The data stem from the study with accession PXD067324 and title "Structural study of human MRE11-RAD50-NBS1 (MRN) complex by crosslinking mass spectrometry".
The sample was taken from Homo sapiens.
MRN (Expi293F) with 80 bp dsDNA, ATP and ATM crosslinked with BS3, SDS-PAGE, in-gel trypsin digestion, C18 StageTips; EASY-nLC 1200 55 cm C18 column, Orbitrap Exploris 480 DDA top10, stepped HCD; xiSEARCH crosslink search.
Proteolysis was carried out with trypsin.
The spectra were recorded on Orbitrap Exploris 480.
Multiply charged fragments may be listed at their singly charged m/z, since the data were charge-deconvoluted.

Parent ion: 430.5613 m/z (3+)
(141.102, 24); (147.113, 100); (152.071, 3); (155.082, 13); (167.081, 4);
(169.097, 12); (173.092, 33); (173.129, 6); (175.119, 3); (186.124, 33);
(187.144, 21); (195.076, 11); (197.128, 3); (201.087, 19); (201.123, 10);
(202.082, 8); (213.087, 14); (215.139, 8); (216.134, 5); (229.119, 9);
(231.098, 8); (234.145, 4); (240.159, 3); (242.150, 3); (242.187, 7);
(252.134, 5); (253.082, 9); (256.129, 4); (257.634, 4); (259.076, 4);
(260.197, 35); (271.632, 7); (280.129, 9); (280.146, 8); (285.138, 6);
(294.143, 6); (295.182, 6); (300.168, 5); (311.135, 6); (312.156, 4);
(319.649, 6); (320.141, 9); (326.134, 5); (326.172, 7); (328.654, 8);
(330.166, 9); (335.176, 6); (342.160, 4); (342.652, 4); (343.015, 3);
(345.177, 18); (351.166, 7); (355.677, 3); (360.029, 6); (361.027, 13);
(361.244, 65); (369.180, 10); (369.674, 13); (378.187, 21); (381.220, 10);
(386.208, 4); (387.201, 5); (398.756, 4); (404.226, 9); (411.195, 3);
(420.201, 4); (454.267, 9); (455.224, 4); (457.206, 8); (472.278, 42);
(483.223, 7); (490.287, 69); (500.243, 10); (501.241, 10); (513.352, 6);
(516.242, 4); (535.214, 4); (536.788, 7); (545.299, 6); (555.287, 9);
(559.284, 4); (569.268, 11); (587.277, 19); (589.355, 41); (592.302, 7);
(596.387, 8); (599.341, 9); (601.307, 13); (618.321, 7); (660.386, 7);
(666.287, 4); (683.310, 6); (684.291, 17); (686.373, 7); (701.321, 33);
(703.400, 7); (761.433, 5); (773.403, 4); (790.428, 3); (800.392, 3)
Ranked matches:
1. AEK[+57.0215]NSNVETLK 70%
2. something else 30%
Precursor neutral mass: 1288.662 Da
Fragment ions:
147.113 → y1
173.092 → a2
187.144 → int. TL-CO
197.128 → int. TL-H2O
201.087 → b2
201.123 → int. VE-CO
202.082 → int. NS
213.087 → int. ET-H2O
215.139 → int. TL
229.119 → int. VE
231.098 → int. ET
242.187 → y2-H2O
260.197 → y2
285.138 → b5-H2O(2+)
294.143 → b5(2+)
295.182 → y5(2+)
300.168 → int. K[+57.0215]N
312.156 → int. VET-H2O
330.166 → int. VET
342.160 → b6-H2O(2+)
342.652 → b6-NH3(2+)
351.166 → b6(2+)
361.244 → y3
369.180 → b3-NH3
387.201 → y7-NH3(2+)
472.278 → y4-H2O
483.223 → b4-NH3
490.287 → y4
500.243 → b4
501.241 → int. K[+57.0215]NSN
516.242 → int. EK[+57.0215]NS
536.788 → y9-NH3(2+)
545.299 → y9(2+)
559.284 → a5
569.268 → b5-H2O
587.277 → b5
589.355 → y5
601.307 → y10-NH3(2+)
683.310 → b6-H2O
684.291 → b6-NH3
686.373 → y6-NH3
701.321 → b6
703.400 → y6
773.403 → y7-NH3
790.428 → y7
800.392 → b7